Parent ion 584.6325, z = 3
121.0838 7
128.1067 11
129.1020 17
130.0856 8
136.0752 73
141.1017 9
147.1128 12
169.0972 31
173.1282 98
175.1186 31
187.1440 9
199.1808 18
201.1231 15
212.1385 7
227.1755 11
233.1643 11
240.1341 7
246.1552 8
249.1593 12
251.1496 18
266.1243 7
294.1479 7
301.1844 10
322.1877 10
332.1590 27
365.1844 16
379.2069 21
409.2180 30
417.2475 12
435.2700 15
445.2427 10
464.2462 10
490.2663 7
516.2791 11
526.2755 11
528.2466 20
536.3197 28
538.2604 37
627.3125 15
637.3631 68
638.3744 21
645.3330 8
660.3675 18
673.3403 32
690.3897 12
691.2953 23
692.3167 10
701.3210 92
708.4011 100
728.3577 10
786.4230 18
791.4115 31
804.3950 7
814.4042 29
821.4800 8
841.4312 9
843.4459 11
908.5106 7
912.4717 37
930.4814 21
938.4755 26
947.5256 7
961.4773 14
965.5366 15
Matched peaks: 136.08 imm(Y), 175.12 y1, 246.16 y2, 409.22 y3, 417.25 int(VFLG), 490.27 b4, 526.28 b9++, 538.26 y4, 660.37 b6, 701.32 y5, 791.41 b7, 814.40 y6, 938.48 b8, 961.48 y7
First choice: KDVFLGMFLYEYAR
Probability: 0.99
Other contenders: n/a
Calculated monoisotopic mass: 1750.8753 Da | Precursor error: +0.2 ppm | Intensity explained: 31% | Backbone bonds with an ion: 9 of 13 | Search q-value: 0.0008 | Protein's organism: Homo sapiens | Measured neutral mass: 1750.876 Da

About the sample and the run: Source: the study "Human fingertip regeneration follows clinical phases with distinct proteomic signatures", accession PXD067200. This sample is of Homo sapiens origin. Sample conditions: material: wound fluid; clinical group: fingertip amputation wound; treatment: silicone finger cap. Proteins were subjected to digestion with trypsin. Acquired on Q Exactive HF.